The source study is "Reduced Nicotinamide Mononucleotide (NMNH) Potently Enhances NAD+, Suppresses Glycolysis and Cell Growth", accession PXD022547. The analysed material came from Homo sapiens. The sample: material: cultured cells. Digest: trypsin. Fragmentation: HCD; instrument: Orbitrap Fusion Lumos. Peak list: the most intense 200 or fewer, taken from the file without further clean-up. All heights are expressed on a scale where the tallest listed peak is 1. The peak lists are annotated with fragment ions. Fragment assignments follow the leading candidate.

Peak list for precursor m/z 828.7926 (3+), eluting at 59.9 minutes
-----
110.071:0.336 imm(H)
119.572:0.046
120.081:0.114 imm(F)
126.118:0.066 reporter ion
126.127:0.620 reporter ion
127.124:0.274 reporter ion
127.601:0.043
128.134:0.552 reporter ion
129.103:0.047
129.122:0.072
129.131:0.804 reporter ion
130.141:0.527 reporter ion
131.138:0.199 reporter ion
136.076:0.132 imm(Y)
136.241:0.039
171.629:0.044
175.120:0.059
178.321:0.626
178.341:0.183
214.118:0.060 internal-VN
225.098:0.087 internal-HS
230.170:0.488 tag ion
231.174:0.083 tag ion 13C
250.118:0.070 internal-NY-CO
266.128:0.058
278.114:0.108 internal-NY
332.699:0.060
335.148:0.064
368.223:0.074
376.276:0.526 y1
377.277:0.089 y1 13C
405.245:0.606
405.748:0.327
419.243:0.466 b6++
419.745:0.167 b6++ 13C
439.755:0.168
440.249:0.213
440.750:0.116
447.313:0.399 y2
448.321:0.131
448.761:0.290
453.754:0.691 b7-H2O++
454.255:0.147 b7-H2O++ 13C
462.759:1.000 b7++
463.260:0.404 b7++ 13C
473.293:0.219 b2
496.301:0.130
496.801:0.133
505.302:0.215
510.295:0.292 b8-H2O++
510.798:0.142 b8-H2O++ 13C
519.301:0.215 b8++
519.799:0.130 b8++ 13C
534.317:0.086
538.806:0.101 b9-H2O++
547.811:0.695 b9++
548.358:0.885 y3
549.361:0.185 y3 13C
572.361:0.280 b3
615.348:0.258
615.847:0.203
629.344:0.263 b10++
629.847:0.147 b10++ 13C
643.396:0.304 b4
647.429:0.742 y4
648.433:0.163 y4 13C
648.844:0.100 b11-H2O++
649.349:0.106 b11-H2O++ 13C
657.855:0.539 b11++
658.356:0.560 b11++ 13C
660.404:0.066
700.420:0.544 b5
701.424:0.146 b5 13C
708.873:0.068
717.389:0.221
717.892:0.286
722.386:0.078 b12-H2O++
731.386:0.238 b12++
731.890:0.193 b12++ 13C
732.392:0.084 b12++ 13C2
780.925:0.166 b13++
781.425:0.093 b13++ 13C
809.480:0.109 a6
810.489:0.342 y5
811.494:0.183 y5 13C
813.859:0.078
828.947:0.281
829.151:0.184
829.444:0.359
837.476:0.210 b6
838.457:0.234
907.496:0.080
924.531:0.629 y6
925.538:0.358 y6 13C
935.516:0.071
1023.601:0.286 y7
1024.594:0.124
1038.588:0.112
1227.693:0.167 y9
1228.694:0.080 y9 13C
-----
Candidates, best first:
1. DK(tmt)VAGHSLGYGFVNYVTAK(tmt), 0.95
Molecular formula: C109[13C]8H180N26[15N]2O31
Calculated mass: 2483.3578 Da
Error: -0.8 ppm
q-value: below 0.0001
Source protein: ELAV-like protein 1 (ELAVL1, Q15717)
Order not shown by the fragments: D1-K2